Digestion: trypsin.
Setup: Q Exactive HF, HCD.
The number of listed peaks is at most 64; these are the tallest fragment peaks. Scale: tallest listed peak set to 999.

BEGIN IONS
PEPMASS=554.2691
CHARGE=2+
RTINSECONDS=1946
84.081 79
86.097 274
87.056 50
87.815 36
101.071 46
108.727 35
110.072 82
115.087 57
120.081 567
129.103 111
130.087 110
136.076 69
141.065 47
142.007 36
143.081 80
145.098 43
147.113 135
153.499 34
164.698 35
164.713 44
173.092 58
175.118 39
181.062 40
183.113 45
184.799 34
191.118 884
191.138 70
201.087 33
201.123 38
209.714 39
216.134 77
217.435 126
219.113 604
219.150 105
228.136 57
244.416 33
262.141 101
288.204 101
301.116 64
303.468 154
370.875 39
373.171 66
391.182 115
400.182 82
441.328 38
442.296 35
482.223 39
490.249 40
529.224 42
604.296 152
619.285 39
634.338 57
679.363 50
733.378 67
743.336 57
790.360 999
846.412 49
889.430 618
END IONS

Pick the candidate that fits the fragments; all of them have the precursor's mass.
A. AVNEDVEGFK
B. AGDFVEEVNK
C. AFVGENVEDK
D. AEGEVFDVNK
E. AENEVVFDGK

The answer is C, AFVGENVEDK. Ion matches (b and y): 2 for A, 2 for B, 8 for C, 2 for D and 2 for E.

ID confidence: 99%
Marked peaks:
790.360  y7
191.118  a2
889.430  y8
219.113  b2
120.081  imm. F
604.296  y5
147.113  y1
391.182  y3
129.103  y1-18
130.087  y1-17
262.141  y2
400.182  VGEN internal
84.081  imm. K-17
373.171  y3-18
301.116  GEN internal
87.056  imm. N
490.249  y4